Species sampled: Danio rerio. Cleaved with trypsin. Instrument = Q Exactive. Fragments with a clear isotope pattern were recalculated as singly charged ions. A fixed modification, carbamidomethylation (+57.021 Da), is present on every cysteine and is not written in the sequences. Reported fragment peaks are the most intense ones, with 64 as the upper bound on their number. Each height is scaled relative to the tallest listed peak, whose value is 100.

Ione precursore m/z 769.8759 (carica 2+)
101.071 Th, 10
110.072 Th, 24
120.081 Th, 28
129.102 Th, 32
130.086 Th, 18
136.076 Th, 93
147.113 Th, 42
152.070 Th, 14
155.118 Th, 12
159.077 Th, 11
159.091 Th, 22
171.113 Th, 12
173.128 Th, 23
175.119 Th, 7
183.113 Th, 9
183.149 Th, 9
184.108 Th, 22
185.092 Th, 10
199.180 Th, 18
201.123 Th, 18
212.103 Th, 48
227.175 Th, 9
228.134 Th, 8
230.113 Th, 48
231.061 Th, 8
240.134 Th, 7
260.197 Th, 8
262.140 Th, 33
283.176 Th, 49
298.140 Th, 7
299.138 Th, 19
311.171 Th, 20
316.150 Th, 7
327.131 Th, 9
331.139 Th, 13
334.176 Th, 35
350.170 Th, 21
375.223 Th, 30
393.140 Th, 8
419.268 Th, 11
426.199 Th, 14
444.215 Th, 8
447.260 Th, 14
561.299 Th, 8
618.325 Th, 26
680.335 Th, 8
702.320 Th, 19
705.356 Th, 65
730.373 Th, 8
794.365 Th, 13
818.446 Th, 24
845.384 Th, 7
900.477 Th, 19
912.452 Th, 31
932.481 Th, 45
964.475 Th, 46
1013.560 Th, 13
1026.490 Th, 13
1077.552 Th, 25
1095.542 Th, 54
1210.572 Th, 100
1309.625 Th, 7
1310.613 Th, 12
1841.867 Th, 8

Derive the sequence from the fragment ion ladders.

The precursor ion at m/z 769.8759 carries charge 2+, so its neutral mass is 1537.737 Da.

Start at 19.018 (water plus a proton) and follow the y series from the C-terminus:
y1 147.113: +128.095 = K
y2 262.140: +115.027 = D
y3 375.223: +113.083 = L/I
y4 561.299: +186.076 = W
y5 618.325: +57.026 = G
y6 705.356: +87.031 = S
y7 818.446: +113.090 = L/I
y8 932.481: +114.035 = N
y9 1095.542: +163.061 = Y
y10 1210.572: +115.030 = D
The last y ion falls 328.17 short of MH+, which corresponds to a stretch that the mass alone does not identify

Together the steps give <gap 328.17>DYNLSGWLDK, with each open stretch written as its mass. Each L may be isoleucine.

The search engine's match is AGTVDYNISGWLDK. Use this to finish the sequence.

AGTV weighs 328.175, for the gap of 328.17.
Total: 1537.741 Da calculated, 1537.737 Da from the precursor.

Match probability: 0.99
What each peak is:
101.071: a2
129.102: y1-H2O
130.086: y1-NH3
136.076: immonium Y
147.113: y1
159.077: internal-GT
159.091: immonium W
173.128: internal-TV-CO
183.113: internal-TV-H2O
201.123: internal-TV
212.103: b3-H2O
228.134: internal-NI
230.113: b3
262.140: y2
298.140: internal-TVD-H2O
311.171: b4-H2O
316.150: internal-TVD
331.139: internal-SGW
375.223: y3
393.140: internal-DYN
426.199: b5-H2O
561.299: y4
618.325: y5
705.356: y6
818.446: y7
932.481: y8
1095.542: y9
1210.572: y10